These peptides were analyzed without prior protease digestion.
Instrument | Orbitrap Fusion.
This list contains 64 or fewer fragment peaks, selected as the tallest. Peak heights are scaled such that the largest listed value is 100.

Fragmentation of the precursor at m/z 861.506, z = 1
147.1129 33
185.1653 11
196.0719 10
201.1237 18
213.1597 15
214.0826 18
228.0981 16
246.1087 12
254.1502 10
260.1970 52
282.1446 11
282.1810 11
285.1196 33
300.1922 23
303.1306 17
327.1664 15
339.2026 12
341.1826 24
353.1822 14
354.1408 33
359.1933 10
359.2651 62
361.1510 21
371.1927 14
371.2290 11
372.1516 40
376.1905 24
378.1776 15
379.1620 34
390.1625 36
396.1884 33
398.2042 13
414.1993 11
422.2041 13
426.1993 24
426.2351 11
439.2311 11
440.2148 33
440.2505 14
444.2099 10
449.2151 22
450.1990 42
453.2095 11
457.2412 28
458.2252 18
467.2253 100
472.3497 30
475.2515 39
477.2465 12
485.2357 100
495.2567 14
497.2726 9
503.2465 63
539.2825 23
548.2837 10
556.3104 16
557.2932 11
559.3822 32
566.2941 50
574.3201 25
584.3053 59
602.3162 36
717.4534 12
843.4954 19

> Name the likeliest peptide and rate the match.
GSSASLVLK
Probability correct: 99%

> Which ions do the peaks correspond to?
147.1129 (y1), 260.1970 (y2), 359.2651 (y3), 472.3497 (y4), 559.3822 (y5), 717.4534 (y7), 303.1306 (b4), 390.1625 (b5), 503.2465 (b6), 602.3162 (b7), 285.1196 (b4-H2O), 372.1516 (b5-H2O), 485.2357 (b6-H2O), 584.3053 (b7-H2O), 475.2515 (a6), 574.3201 (a7), 843.4954 (p-H2O), 228.0981 (int SSA-H2O), 246.1087 (int SSA), 282.1810 (int SLV-H2O), 300.1922 (int SLV), 359.1933 (int SASL), 371.2290 (int ASLV)

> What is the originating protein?
Solute carrier family 25 member 3 (SLC25A3, Q00325), residues 296 to 304.

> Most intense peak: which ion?
The peak at m/z 485.2357 is the ion b6-H2O, which here means the first 6 residues (GSSASL), charge 1+ after loss of water.

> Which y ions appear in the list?
y1, y2, y3, y4, y5 and y7.

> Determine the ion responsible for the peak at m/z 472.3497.
Ion y4 is the peak at m/z 472.3497: the last 4 residues (LVLK), charge 1+.